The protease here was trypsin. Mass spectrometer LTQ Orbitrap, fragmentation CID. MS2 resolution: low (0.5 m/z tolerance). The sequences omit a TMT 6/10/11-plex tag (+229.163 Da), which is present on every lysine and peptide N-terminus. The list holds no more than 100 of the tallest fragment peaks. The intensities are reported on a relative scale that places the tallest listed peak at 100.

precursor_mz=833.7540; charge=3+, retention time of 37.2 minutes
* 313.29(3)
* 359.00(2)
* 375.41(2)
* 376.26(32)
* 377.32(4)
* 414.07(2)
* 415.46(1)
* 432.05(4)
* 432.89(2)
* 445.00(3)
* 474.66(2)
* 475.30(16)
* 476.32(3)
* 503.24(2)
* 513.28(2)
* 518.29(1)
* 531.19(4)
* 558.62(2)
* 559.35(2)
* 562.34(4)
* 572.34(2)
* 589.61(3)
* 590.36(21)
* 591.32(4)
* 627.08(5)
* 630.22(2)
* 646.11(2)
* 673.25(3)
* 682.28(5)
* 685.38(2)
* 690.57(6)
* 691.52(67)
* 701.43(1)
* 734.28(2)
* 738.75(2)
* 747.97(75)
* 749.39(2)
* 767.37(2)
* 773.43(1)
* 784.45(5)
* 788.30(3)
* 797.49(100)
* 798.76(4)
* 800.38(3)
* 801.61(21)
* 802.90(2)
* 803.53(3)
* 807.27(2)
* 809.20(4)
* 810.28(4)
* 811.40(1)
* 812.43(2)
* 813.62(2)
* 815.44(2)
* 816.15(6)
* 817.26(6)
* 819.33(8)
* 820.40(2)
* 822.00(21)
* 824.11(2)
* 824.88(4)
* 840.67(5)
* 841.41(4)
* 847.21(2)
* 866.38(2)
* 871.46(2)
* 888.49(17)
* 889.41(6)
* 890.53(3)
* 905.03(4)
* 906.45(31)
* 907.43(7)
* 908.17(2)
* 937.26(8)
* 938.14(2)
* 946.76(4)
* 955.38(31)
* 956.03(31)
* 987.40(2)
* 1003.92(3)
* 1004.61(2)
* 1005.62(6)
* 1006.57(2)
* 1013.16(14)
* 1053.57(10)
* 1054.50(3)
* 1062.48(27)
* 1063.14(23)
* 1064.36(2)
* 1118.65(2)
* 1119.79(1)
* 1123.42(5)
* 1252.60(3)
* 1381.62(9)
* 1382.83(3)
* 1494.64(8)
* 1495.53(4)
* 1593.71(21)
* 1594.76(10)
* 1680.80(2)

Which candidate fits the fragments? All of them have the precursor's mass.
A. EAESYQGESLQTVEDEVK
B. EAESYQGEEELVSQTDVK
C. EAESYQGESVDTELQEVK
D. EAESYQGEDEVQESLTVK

Best fit: B
Count the b and y ions that match: 9 for A, 20 for B, 8 for C and 9 for D.

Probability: 99%
Interpreted peaks: 376.26 = y1+, 377.32 = y1+ M+1, 475.30 = y2+, 476.32 = y2+ M+1, 531.19 = a3+, 559.35 = b3+, 572.34 = y3-H2O+, 590.36 = y3+, 591.32 = y3+ M+1, 682.28 = b10-H2O++, 691.52 = b10++ or y4+, 747.97 = b11++, 788.30 = b12-H2O++, 797.49 = b12++, 809.20 = b5+, 819.33 = y5+, 820.40 = y5+ M+1, 888.49 = y6-H2O+, 905.03 = b14++, 906.45 = y6+, 907.43 = y6+ M+1, 937.26 = b6+, 938.14 = b6+ M+1, 955.38 = b15++, 1003.92 = b16-H2O++, 1005.62 = y7+, 1006.57 = y7+ M+1, 1013.16 = b16++, 1053.57 = b17-H2O++, 1118.65 = y8+, 1123.42 = b8+, 1252.60 = b9+, 1381.62 = b10+, 1494.64 = b11+, 1495.53 = b11+ M+1, 1593.71 = b12+, 1594.76 = b12+ M+1